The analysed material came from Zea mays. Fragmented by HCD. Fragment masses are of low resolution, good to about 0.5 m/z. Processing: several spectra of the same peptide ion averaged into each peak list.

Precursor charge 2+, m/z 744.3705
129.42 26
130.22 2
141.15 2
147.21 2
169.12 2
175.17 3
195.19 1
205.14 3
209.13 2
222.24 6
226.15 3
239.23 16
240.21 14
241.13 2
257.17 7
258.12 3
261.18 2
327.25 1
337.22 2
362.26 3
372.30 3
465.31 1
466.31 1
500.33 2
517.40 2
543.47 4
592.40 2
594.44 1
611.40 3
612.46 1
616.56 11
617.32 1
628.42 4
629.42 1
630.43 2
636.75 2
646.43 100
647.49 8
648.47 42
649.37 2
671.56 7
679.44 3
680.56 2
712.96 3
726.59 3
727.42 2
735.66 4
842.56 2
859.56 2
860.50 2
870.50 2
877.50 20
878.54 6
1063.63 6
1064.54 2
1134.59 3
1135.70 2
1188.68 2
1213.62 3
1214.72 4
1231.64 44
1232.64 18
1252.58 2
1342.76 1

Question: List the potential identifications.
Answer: KQPAGEPTSTETNK, high

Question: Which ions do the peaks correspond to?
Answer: y_1 at 147.21, b_2-H2O at 239.23, b_2 at 257.17, y_2 at 261.18, y_3 at 362.26, y_5 at 592.40, b_6 at 611.40, b_6 13C at 612.46, y_12²⁺ at 616.56, y_6 at 679.44, precursor-H2O²⁺ at 735.66, y_8 at 877.50, y_10 at 1063.63, y_10 13C at 1064.54, y_11 at 1134.59, y_11 13C at 1135.70, y_12-H2O at 1213.62, y_12-NH3 at 1214.72, y_12 at 1231.64, y_12 13C at 1232.64